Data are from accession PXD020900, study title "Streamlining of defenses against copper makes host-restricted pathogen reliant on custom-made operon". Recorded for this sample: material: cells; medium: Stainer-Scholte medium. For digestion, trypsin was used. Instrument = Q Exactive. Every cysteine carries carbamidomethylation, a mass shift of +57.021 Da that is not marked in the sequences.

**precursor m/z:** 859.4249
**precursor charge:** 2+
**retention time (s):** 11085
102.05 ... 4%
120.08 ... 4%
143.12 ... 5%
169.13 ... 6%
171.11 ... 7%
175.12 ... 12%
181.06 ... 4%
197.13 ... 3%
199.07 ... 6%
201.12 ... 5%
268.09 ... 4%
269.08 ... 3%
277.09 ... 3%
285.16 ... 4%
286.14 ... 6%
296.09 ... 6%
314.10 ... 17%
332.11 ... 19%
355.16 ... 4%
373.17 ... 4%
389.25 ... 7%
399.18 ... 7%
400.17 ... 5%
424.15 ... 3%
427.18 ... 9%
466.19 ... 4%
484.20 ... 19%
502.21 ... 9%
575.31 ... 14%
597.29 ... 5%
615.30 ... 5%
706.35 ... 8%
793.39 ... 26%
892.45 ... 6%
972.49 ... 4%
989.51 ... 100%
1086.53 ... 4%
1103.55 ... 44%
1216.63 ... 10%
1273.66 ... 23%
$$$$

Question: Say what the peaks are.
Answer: [(175.12, "y1"), (389.25, "y3"), (575.31, "y5"), (706.35, "y6"), (793.39, "y7"), (892.45, "y8"), (989.51, "y9"), (1103.55, "y10"), (1216.63, "y11"), (1273.66, "y12"), (332.11, "b3"), (502.21, "b5"), (615.30, "b6"), (972.49, "y9-NH3"), (1086.53, "y10-NH3"), (199.07, "b2-H2O"), (314.10, "b3-H2O"), (427.18, "b4-H2O"), (484.20, "b5-H2O"), (597.29, "b6-H2O"), (102.05, "a1"), (143.12, "internal-LG-CO"), (169.13, "internal-PV-CO"), (171.11, "internal-LG"), (197.13, "internal-PV"), (285.16, "internal-GLN"), (286.14, "internal-DLG"), (373.17, "internal-SDLG")]

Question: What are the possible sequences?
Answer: {"ESDLGLNPVSMGETIR": 0.99}

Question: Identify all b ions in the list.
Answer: b3, b5 and b6.

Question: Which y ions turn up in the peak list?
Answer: y1, y3, y5, y6, y7, y8, y9, y10, y11 and y12.

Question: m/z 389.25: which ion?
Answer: m/z 389.25 is y3: the last 3 residues (TIR), charge 1+.

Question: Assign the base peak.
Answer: The peak at m/z 989.51 is y9: the last 9 residues (PVSMGETIR), charge 1+.